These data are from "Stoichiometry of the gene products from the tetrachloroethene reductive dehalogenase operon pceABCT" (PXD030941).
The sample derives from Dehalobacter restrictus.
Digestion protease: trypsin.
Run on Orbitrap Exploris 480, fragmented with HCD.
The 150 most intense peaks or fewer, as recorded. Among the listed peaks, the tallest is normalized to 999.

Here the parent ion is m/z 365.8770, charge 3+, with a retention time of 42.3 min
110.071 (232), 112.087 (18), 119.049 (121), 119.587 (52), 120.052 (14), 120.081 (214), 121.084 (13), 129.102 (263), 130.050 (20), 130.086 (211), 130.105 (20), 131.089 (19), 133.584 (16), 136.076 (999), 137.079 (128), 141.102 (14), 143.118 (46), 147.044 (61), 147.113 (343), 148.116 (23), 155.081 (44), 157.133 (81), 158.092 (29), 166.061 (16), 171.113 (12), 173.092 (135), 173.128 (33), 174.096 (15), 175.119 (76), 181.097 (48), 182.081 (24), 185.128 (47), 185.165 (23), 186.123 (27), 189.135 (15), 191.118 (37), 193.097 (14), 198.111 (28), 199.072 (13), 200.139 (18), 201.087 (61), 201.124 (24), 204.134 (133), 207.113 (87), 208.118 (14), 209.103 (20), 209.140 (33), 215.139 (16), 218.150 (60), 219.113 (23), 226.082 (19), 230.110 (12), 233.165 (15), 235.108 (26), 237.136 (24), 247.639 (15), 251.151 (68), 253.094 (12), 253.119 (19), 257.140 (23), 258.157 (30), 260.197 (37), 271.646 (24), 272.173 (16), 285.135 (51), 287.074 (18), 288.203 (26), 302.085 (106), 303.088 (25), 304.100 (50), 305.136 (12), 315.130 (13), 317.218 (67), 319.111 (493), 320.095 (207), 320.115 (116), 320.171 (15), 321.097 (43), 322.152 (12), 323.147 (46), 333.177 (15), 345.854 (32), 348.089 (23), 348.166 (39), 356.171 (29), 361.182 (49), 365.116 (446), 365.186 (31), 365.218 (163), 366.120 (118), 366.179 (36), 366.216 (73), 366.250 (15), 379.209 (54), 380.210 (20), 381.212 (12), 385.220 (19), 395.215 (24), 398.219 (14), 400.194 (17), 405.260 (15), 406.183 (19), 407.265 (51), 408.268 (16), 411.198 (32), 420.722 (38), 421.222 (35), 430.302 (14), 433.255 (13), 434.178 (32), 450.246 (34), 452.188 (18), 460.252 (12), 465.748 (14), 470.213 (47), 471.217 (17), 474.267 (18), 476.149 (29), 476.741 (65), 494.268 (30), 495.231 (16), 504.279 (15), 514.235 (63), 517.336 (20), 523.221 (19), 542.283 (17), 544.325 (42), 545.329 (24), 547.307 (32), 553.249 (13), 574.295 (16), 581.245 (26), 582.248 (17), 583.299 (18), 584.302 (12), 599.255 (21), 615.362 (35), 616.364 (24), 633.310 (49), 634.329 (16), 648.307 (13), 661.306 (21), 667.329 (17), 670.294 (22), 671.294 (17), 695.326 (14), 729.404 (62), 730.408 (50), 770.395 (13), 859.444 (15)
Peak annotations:
147.11  y1+ +K
204.13  y2+ +G
317.22  y3+ +I
430.30  y4+ +L
517.34  y5+ +S
251.15  b2+ +LH
379.21  b3+ +Q
450.25  b4+ +A
129.10  y1-H2O+
130.09  y1-NH3+
186.12  y2-H2O+
648.31  b6-H2O+
110.07  Imm-H
130.11  y1-H2O+ iso1
131.09  y1-NH3+ iso1
148.12  y1+ iso1
380.21  b3+ iso1
Call: LHQAESLIGK
Confidence in the match: high
Modified residues: none
Molecular formula: C48H82N14O15
Monoisotopic mass: 1094.6084 Da
Error: +0.7 ppm
Explained intensity: 19%
Backbone bonds with an ion: 8 of 9
Stretches of unproven order: L1-H2
Probably co-isolated: YAENAHFIK, 3+, precursor 364.85. Ions: b2+ 235.11, y2+ 260.20, y3+ 407.27, y4+ 544.33, y5+ 615.36, y6+ 729.40